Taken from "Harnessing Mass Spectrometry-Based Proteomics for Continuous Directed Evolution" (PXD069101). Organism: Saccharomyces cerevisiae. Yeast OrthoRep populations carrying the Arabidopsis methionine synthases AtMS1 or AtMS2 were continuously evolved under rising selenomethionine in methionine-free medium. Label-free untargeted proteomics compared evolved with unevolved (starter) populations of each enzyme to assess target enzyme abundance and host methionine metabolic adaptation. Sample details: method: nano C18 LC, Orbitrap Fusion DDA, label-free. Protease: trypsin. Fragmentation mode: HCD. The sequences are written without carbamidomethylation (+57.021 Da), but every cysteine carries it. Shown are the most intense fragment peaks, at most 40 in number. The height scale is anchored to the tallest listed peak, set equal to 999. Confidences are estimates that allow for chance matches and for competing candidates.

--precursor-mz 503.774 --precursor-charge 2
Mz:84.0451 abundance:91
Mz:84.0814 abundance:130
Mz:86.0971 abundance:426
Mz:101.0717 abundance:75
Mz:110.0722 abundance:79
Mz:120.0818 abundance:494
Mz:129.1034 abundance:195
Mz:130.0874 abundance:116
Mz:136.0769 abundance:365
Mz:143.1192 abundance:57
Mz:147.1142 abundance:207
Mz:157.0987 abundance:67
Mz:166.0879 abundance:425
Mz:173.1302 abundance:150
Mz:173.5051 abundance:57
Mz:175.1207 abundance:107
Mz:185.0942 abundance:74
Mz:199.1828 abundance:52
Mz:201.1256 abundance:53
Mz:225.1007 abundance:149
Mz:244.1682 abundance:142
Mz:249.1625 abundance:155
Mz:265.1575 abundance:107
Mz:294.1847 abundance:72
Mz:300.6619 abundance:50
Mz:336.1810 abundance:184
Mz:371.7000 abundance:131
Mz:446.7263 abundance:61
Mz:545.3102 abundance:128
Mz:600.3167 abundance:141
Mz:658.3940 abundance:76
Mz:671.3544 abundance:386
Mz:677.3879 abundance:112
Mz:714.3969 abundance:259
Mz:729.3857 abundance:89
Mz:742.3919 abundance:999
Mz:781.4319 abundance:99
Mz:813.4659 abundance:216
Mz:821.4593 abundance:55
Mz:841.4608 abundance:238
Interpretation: SRPSTAAAVF [0.65]; else anything else [0.35]
Neutral mass: 1005.533 Da
Annotated peaks: 742.3919 b8 | 120.0818 immonium F | 166.0879 y1 | 671.3544 b7 | 714.3969 a8 | 841.4608 b9 | 813.4659 a9 | 336.1810 b7++ | 600.3167 b6 | 371.7000 b8++ | 265.1575 y2 | 185.0942 int PS | 157.0987 int PS-CO | 300.6619 b6++